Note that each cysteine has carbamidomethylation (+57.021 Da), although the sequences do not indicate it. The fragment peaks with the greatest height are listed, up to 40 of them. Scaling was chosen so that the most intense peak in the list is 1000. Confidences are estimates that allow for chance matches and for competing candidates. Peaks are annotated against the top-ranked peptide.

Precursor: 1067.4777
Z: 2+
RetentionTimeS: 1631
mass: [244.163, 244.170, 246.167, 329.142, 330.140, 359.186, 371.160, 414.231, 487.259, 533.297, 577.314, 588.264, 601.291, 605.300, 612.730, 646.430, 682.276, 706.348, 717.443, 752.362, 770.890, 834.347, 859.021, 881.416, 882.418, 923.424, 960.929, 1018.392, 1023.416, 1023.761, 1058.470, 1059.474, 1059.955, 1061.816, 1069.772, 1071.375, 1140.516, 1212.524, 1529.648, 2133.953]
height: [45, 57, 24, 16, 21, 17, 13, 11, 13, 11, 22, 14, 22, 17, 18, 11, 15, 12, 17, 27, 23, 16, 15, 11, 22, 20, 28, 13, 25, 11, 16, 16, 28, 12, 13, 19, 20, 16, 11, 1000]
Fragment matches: 244.163 = y2+, 359.186 = y3+, 487.259 = y5+, 601.291 = y6+, 923.424 = y10+, 1529.648 = y15+, 329.142 = b3+, 605.300 = b5+, 752.362 = b6+, 881.416 = b7+, 588.264 = b5-NH3+, 1058.470 = precursor-H2O++
Sequence: VDNLYFENTDGGHANGADPK (confidence 90%)
Modifications: none | Formula: C91H132N26O34 | Monoisotopic mass: 2132.9399 Da | Share of listed intensity explained: 13% | Protein's organism: Caulobacter vibrioides | Neutral mass: 2132.941 Da | Stretches of unproven order: V1-N3, L4-Y5, N8-D10, G11-A14, G16-A17, P19-K20

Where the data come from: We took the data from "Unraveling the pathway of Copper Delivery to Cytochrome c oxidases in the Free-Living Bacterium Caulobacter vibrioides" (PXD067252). Organism of origin: Caulobacter vibrioides NA1000. Recorded for this sample: strain: NA1000; material: whole cells. Digestion protease: trypsin. The data come from timsTOF Pro.